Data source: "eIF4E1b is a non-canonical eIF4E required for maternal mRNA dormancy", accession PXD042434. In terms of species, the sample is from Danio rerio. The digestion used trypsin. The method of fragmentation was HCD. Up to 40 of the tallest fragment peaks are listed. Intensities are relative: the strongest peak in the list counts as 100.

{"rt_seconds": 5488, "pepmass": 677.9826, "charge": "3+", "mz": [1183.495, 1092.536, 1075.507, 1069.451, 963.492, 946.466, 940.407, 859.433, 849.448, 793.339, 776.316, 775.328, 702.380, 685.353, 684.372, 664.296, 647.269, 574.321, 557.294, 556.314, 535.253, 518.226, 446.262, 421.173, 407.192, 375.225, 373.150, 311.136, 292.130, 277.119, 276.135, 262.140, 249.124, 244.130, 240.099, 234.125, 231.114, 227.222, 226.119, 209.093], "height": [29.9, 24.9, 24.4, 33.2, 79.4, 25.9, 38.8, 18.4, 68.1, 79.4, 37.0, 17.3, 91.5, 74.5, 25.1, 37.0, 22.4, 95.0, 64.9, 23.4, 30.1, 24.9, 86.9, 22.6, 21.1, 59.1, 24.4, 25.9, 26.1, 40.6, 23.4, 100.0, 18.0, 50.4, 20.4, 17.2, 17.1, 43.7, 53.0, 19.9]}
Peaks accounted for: 262.140 is y2 +DK, 375.225 is y3 +L, 446.262 is y4 +A, 574.321 is y5 +Q, 702.380 is y6 +Q, 849.448 is y7 +F, 963.492 is y8 +N, 1092.536 is y9 +E, 244.130 is b2 +DK, 407.192 is b3 +Y, 535.253 is b4 +Q, 664.296 is b5 +E, 793.339 is b6 +E, 940.407 is b7 +F, 1069.451 is b8 +E, 1183.495 is b9 +N, 556.314 is y5-H2O, 557.294 is y5-NH3, 684.372 is y6-H2O, 685.353 is y6-NH3, 946.466 is y8-NH3, 1075.507 is y9-NH3, 226.119 is b2-H2O, 518.226 is b4-NH3, 647.269 is b5-NH3, 775.328 is b6-H2O, 776.316 is b6-NH3, 249.124 is internal-EF-CO, 276.135 is internal-FQ, 277.119 is internal-EF, 292.130 is internal-YQ, 421.173 is internal-YQE
Peptide call: DKYQEEFENFQQALDK
Certainty: firm, 99%
Calculated mass: 2030.9222 Da | Explained intensity: 89% | Source protein: Protein ERGIC-53 precursor (lman1, A0AB13A3S9) | Organism: Danio rerio | Measured neutral mass: 2030.926 Da